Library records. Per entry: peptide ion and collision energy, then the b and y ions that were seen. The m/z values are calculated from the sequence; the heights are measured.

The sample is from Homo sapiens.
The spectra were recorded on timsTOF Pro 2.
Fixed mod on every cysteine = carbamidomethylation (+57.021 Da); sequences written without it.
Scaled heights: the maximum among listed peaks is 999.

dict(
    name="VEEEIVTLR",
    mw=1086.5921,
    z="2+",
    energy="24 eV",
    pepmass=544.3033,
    mz_array=[229.118, 358.161, 389.251, 487.203, 488.319, 600.288, 601.403, 699.356, 730.446, 859.488, 988.531],
    intensity_array=[666, 689, 777, 407, 920, 449, 638, 712, 527, 999, 481],
    label=["b2+", "b3+", "y3+", "b4+", "y4+", "b5+", "y5+", "b6+", "y6+", "y7+", "y8+"]
)

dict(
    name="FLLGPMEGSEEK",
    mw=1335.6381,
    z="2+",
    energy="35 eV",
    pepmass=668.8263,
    mz_array=[261.160, 374.244, 431.265, 549.251, 678.294, 809.335, 906.387, 963.409, 1076.493, 1190.540],
    intensity_array=[621, 634, 999, 723, 993, 500, 653, 909, 442, 647],
    label=["b2+", "b3+", "b4+", "y5+", "y6+", "y7+", "y8+", "y9+", "y10+", "b11+"]
)

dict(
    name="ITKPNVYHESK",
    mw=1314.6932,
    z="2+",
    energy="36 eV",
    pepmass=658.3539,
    mz_array=[500.246, 663.310, 816.461, 876.421, 973.474, 1082.563],
    intensity_array=[802, 999, 590, 826, 810, 598],
    label=["y4+", "y5+", "b7+", "y7+", "y8+", "b9+"]
)

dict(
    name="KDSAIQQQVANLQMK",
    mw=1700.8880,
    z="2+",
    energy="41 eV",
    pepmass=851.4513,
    mz_array=[278.153, 515.282, 519.296, 633.339, 643.341, 704.376, 771.400, 803.444, 899.458, 931.503, 998.527, 1059.562, 1069.564, 1296.691, 1300.704, 1458.773, 1573.800],
    intensity_array=[980, 486, 765, 635, 523, 896, 738, 514, 691, 999, 644, 439, 728, 952, 570, 504, 579],
    label=["y2+", "b5+", "y4+", "y5+", "b6+", "y6+", "b7+", "y7+", "b8+", "y8+", "b9+", "y9+", "b10+", "b12+", "y11+", "y13+", "y14+"]
)

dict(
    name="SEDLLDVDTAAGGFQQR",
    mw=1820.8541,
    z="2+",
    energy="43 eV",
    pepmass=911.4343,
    mz_array=[332.109, 445.193, 558.277, 635.326, 673.304, 692.347, 763.385, 772.372, 834.422, 887.399, 935.469, 1050.496, 1059.484, 1130.521, 1149.565, 1264.592],
    intensity_array=[815, 384, 400, 318, 528, 594, 999, 302, 594, 574, 604, 661, 102, 384, 174, 528],
    label=["b3+", "b4+", "b5+", "y5+", "b6+", "y6+", "y7+", "b7+", "y8+", "b8+", "y9+", "y10+", "b10+", "b11+", "y11+", "y12+"]
)

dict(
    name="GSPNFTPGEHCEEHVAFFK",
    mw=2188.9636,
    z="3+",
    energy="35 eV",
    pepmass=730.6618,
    mz_array=[441.250, 503.225, 512.287, 611.355, 652.298, 716.819, 745.330, 748.414, 793.856, 844.380, 877.457, 917.914, 974.936, 1024.448, 1586.706],
    intensity_array=[520, 340, 279, 75, 394, 235, 418, 204, 999, 275, 207, 224, 150, 547, 71],
    label=["y3+", "b5+", "y4+", "y5+", "y10++", "y11++", "y12++", "y6+", "y13++", "y14++", "y7+", "y15++", "y16++", "b10+", "y13+"]
)

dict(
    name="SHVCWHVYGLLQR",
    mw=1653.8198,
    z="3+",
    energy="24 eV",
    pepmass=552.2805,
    mz_array=[225.098, 324.167, 404.171, 416.262, 424.753, 453.706, 484.197, 529.346, 535.237, 563.748, 586.322, 586.367, 620.290, 666.338, 670.277, 715.872, 749.430, 807.336, 848.499, 906.404, 985.558],
    intensity_array=[358, 364, 678, 87, 327, 929, 165, 273, 308, 275, 261, 598, 211, 345, 192, 912, 999, 182, 484, 242, 213],
    label=["b2+", "b3+", "b6++", "y3+", "y7++", "b7++", "b4+", "y4+", "b8++", "b9++", "y9++", "y5+", "b10++", "y10++", "b5+", "y11++", "y6+", "b6+", "y7+", "b7+", "y8+"]
)

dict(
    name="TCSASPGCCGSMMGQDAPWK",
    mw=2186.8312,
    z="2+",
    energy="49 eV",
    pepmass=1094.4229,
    mz_array=[262.086, 333.192, 349.118, 430.245, 501.282, 507.187, 604.240, 616.309, 744.367, 801.389, 821.292, 932.429, 981.322, 1063.470, 1125.376, 1367.554],
    intensity_array=[579, 394, 456, 569, 466, 999, 430, 528, 353, 318, 466, 548, 384, 190, 328, 230],
    label=["b2+", "y2+", "b3+", "y3+", "y4+", "b5+", "b6+", "y5+", "y6+", "y7+", "b8+", "y8+", "b9+", "y9+", "b11+", "y12+"]
)